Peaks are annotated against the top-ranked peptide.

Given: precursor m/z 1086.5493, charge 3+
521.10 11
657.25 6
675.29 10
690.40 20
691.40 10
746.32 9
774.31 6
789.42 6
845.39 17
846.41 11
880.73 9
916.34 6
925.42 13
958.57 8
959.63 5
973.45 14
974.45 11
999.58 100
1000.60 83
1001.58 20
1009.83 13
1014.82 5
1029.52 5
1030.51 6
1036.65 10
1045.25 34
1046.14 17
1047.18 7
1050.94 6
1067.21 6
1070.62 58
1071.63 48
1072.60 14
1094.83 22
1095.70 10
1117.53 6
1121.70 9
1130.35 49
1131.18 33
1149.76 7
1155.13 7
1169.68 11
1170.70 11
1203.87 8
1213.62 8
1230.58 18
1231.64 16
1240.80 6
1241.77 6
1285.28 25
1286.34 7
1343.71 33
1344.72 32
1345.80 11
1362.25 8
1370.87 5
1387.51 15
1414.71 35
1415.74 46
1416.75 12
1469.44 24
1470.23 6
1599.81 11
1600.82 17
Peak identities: {"y9": 999.58, "y10": 1070.62, "b18^2": 1130.35, "y10 13C": 1071.63, "b10": 1414.71, "b16^2": 1045.25, "b9": 1343.71, "b9 13C": 1344.72, "b17^2": 1094.83, "y6": 690.40, "b8": 1230.58, "b4": 845.39, "b8 13C": 1231.64, "b5": 973.45, "b15^2": 1009.83, "y11": 1169.68, "b12": 1599.81, "b5 13C": 974.45, "b4 13C": 846.41, "y6 13C": 691.40, "b13^2": 880.73, "b8-NH3": 1213.62, "b7": 1117.53, "y7": 789.42, "b6": 1030.51, "y12": 1240.80, "y19^2": 1014.82, "b23^2": 1370.87}
Peptide call: (+304.21)-FDDYQGSLLAGQC(+57.02)EEAVAPLVTATIER (prob. 0.99)
PTMs: a TMTpro tag on the N-terminus and carbamidomethylation on C13 | Share of listed intensity explained: 55% | Bonds covered: 16 of 26 | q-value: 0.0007 | Residues the ladder does not order: F1-Y4, G11-Q12, P19-L20, T22-A23, T24-R27

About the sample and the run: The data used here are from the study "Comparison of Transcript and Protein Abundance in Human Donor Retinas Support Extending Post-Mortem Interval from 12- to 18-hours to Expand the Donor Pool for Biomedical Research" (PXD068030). The analysed material came from Homo sapiens. Conditions of this sample: material: retina (macular punch inferior to fovea); mixed in multiplex: post-mortem interval 12 h and 18 h, 7 donors; fraction: high pH fraction 22% acetonitrile. Protease: trypsin. Mass spectrometer: Orbitrap Eclipse. Fragmentation method: CID. The fragment scans are low resolution (about ±0.5 m/z).